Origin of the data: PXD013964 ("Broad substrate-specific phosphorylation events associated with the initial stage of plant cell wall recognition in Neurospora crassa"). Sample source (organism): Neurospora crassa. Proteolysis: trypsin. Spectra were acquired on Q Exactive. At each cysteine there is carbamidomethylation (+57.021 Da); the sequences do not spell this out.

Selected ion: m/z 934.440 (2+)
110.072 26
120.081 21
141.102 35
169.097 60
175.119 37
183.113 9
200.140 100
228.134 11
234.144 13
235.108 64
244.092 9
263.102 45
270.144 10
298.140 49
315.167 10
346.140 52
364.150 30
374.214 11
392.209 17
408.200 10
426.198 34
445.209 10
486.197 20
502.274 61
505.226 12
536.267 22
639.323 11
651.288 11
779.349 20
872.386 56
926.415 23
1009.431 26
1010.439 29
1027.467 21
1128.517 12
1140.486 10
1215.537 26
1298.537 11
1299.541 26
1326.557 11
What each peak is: 234.144 = y2; 536.267 = y5; 651.288 = y6; 779.349 = y7; 926.415 = y8; 1027.467 = y9; 1128.517 = y10; 1215.537 = y11; 228.134 = b2; 1010.439 = y9-NH3; 505.226 = y9-H2O^2; 1326.557 = y12-NH3; 200.140 = a2; 298.140 = internal-PAE; 426.198 = internal-PAEQ; 120.081 = imm. F
Putative IDs:
1. NIPAEQSTTFQDQSSSK [99%]
Modified residues: none
Formula: C77H122N22O32
Monoisotopic mass: 1866.8595 Da
Explained intensity: 39%
Cleavages seen: 9 of 16
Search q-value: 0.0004
Source protein: Uncharacterized protein (NCU06506, Q7RYG9)
Location: 207-223
Organism: Neurospora crassa
Stretches of unproven order: N1-I2, P3-Q6, Q13-S15, S16-K17